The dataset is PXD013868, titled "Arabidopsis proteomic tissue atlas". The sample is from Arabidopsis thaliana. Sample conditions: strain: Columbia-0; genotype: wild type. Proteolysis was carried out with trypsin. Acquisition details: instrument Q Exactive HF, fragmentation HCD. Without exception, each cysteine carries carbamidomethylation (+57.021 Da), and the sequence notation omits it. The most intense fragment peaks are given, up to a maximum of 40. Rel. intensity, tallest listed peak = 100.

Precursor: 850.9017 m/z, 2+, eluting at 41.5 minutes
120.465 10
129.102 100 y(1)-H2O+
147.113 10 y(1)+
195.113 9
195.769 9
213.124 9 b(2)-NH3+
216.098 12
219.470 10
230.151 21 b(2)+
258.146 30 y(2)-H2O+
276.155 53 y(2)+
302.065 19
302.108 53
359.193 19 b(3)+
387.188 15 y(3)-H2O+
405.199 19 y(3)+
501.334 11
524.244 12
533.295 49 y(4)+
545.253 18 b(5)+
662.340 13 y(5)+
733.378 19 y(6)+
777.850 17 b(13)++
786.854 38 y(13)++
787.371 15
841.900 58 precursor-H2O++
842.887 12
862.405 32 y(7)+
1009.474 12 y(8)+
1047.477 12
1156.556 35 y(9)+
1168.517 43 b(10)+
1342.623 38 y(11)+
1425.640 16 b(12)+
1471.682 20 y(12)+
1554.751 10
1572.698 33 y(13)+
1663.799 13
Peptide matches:
  KTEGEFFEAEKEEK: 99%
Modified residues: none
Molecular formula: C75H113N17O28
Theoretical neutral mass: 1699.7941 Da
Mass error: -3.1 ppm
Share of listed intensity explained: 78%
Bond coverage: 12 of 13
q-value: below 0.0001
Neutral mass: 1699.789 Da